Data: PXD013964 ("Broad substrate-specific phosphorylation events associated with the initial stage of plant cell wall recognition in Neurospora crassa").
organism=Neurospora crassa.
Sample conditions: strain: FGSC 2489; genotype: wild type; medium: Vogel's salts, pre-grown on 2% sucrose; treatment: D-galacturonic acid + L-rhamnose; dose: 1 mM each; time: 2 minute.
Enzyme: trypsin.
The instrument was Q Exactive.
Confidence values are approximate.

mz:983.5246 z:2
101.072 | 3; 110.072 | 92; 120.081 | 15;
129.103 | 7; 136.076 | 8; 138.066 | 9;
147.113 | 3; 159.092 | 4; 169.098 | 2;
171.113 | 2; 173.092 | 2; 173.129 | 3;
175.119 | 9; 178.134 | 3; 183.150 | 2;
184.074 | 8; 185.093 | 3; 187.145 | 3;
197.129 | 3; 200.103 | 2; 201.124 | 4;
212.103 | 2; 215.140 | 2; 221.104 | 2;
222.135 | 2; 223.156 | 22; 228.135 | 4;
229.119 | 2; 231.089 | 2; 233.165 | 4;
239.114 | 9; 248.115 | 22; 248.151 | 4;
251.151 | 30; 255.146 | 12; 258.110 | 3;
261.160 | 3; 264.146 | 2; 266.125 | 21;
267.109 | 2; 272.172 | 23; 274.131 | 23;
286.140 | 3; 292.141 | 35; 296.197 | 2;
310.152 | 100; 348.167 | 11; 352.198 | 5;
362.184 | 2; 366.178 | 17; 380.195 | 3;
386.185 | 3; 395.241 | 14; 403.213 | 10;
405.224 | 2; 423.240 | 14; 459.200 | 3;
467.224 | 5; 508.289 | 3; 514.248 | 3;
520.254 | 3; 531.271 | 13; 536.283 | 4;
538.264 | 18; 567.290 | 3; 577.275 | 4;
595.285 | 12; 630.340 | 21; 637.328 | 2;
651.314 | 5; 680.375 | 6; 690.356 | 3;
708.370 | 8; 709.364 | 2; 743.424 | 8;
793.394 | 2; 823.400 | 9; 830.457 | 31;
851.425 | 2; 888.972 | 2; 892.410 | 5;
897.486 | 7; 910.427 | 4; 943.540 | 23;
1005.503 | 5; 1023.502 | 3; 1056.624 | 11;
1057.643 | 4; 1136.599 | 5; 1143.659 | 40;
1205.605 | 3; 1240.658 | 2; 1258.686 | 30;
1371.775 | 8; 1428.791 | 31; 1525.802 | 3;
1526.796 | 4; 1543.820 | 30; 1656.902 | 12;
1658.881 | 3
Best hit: ATHLDGLDSLLSIVQMPR (0.99)
Modified residues: none
Theoretical neutral mass: 1965.0353 Da
Precursor mass error: -0.4 ppm
Bonds covered: 16 of 17
Protein match: Phosphoribosylaminoimidazole carboxylase (NCU03194, Q7SGX5)
Taxon: Neurospora crassa
Neutral mass: 1965.035 Da
Residues whose order the peaks leave open: A1-T2
Explained peaks:
310.15 → b3
110.07 → imm(H)
1143.66 → y10
292.14 → b3-18
830.46 → y7
1428.79 → y13
251.15 → int HL
1258.69 → y11
1543.82 → y14
272.17 → y2
943.54 → y8
223.16 → int HL-28
630.34 → y5
538.26 → b5
366.18 → int HLD
423.24 → b4
395.24 → a4
531.27 → y4
255.15 → y2-17
1656.90 → y15
595.29 → b6
1056.62 → y9
403.21 → y3
175.12 → y1
823.40 → b8
239.11 → int TH
743.42 → y6
708.37 → b7
1371.78 → y12
897.49 → y16^2
680.38 → a7
1005.50 → b10-18
467.22 → int THLD
352.20 → int THL
1136.60 → b11
892.41 → b9-18
201.12 → int SL
910.43 → b9
228.14 → int VQ
577.28 → b6-18
1526.80 → y14-17
1525.80 → y14-18
520.25 → b5-18
101.07 → imm(Q)
386.19 → y3-17
286.14 → int LDG
690.36 → b7-18
567.29 → a6
514.25 → y4-17
173.13 → int SL-28
888.97 → y16-17^2
171.11 → int GL
229.12 → int LD
405.22 → b4-18
221.10 → int TH-18
173.09 → b2